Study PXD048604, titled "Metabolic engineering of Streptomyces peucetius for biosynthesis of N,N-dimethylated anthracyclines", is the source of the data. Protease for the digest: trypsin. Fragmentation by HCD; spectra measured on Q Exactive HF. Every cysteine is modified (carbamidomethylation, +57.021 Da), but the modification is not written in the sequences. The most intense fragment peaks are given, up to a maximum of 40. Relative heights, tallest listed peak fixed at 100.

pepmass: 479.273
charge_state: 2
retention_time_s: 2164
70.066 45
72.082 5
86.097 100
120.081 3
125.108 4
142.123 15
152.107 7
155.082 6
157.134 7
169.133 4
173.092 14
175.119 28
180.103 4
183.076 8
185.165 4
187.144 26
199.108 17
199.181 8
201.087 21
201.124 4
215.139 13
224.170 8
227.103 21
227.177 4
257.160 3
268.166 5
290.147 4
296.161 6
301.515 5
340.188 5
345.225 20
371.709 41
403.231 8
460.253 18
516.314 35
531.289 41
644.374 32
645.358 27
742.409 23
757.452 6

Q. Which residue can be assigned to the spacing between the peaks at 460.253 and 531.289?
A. A gap of 71.036 fits alanine (A), residue mass 71.037.

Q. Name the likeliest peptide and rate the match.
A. EAILAN[Deamidated]AVR (99%)

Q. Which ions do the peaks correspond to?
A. 72.082 -> imm. V, 86.097 -> imm. L/I, 173.092 -> a2, 175.119 -> y1, 183.076 -> b2-H2O, 199.181 -> int(IL-CO), 201.087 -> b2, 227.177 -> int(IL), 257.160 -> y2-NH3, 296.161 -> b3-H2O, 345.225 -> y3, 460.253 -> y4, 531.289 -> y5, 644.374 -> y6, 757.452 -> y7

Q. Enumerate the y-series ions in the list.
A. y1, y3, y4, y5, y6 and y7.

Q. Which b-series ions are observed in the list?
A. b2.

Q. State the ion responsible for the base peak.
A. At m/z 86.097: imm. L/I, corresponding to the immonium ion of leucine or isoleucine.

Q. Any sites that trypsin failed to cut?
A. Zero.